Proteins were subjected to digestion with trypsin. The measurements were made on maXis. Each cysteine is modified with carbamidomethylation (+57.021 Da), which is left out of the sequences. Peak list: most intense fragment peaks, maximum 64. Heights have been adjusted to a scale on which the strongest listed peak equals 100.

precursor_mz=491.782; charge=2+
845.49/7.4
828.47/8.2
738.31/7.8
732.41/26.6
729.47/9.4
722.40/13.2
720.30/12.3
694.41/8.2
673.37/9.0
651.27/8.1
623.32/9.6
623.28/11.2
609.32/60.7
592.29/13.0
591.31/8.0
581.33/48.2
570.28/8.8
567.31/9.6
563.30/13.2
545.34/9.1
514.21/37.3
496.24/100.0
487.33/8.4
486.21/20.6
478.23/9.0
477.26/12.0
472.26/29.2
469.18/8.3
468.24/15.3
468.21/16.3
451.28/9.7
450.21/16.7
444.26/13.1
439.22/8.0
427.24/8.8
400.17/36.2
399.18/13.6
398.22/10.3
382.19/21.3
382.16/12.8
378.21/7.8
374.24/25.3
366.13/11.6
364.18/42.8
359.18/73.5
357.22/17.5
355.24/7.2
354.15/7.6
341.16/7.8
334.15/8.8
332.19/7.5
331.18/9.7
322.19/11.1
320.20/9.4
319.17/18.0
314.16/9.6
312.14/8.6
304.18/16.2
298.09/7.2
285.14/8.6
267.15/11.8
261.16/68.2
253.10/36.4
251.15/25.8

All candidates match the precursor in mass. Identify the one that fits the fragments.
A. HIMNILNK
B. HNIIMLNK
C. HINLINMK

The answer is A, HIMNILNK. In terms of matched b and y ions, the counts are 10 for A, 5 for B and 3 for C.

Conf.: 0.99
Fragment matches: 251.15 [b2+], 261.16 [y2+], 357.22 [y3-NH3+], 359.18 [internal IMN], 364.18 [b3-H2O+], 374.24 [y3+], 382.19 [b3+], 468.24 [a4+], 478.23 [b4-H2O+], 487.33 [y4+], 496.24 [b4+], 581.33 [a5+], 591.31 [b5-H2O+], 592.29 [b5-NH3+], 609.32 [b5+], 694.41 [a6+], 722.40 [b6+], 732.41 [y6+], 828.47 [y7-NH3+], 845.49 [y7+]